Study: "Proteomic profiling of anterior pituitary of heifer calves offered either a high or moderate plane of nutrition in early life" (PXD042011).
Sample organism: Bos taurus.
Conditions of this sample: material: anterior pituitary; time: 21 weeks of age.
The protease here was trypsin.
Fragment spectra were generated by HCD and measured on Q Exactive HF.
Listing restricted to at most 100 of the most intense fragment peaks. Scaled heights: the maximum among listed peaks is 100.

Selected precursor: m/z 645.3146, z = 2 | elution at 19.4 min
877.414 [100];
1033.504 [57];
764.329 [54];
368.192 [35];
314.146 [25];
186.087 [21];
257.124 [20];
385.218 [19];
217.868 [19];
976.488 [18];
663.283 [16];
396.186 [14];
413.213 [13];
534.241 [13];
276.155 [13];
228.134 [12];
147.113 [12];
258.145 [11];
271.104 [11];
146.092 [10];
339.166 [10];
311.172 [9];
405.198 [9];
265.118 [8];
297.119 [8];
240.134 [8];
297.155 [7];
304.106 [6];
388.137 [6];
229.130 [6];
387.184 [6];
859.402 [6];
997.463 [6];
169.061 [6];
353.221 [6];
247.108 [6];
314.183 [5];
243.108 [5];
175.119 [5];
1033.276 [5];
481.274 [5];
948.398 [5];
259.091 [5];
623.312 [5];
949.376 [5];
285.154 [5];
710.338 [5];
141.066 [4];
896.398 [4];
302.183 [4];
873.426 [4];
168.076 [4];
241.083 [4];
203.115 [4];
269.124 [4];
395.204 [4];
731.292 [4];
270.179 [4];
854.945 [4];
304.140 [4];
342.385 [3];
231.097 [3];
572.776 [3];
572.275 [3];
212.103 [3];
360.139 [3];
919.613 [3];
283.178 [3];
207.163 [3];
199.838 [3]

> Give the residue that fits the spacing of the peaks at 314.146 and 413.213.
The distance between the peaks is 99.067, which fits the residue mass of valine (V), 99.068.

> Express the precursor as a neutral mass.
The neutral mass is 1288.615 Da, from (m/z − 1.00728) × 2.

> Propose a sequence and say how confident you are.
AGQGVLTEEEEK
Estimated probability: 99%

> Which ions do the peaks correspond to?
y(1) at 147.113, y(2) at 276.155, y(3) at 405.198, y(4) at 534.241, y(5) at 663.283, y(6) at 764.329, y(7) at 877.414, y(8) at 976.488, y(9) at 1033.504, b(3) at 257.124, b(4) at 314.146, b(5) at 413.213, y(2)-H2O at 258.145, y(3)-H2O at 387.184, y(7)-H2O at 859.402, y(10)-H2O++ at 572.275, y(10)-NH3++ at 572.776, b(4)-NH3 at 297.119, b(5)-H2O at 395.204, b(5)-NH3 at 396.186, a(3) at 229.130, a(5) at 385.218, GQ internal at 186.087, TE internal at 231.097, EE-H2O internal at 241.083, GQG internal at 243.108, EE internal at 259.091, GVL internal at 270.179, QGV internal at 285.154, TEE internal at 360.139, EEE internal at 388.137

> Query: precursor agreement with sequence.
Error 0.0 ppm vs. calculated m/z 645.3146.